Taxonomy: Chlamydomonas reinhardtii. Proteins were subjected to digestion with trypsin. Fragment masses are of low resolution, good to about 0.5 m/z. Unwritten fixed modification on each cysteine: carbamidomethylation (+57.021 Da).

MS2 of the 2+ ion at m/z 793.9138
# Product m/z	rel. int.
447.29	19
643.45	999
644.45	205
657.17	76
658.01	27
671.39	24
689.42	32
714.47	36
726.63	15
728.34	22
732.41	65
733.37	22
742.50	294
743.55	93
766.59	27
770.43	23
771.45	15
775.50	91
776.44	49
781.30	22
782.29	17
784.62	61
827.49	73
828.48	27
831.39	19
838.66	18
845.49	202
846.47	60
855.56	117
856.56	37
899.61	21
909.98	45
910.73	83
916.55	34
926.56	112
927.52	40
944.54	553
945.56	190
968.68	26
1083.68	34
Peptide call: GVSMEDLLVPVNSAR
Est. probability: 0.90
Mods: none
Error: -0.2 ppm
Bonds covered: 6 of 14
Protein match: Uncharacterized protein (CHLRE_01g027150v5, A0A2K3E6J0)
Species: Chlamydomonas reinhardtii
Neutral mass: 1585.813 Da
Order taken from the database: G1-E5, P10-V11, N12-R15
Matched peaks: 447.29 -> y4; 643.45 -> y6 +PV; 742.50 -> y7 +V; 855.56 -> y8 +L; 968.68 -> y9 +L; 1083.68 -> y10 +D; 732.41 -> b7; 845.49 -> b8 +L; 944.54 -> b9 +V; 714.47 -> b7-H2O; 827.49 -> b8-H2O; 926.56 -> b9-H2O; 916.55 -> a9; 644.45 -> y6 isotope; 733.37 -> b7 isotope; 743.55 -> y7 isotope; 846.47 -> b8 isotope; 856.56 -> y8 isotope; 945.56 -> b9 isotope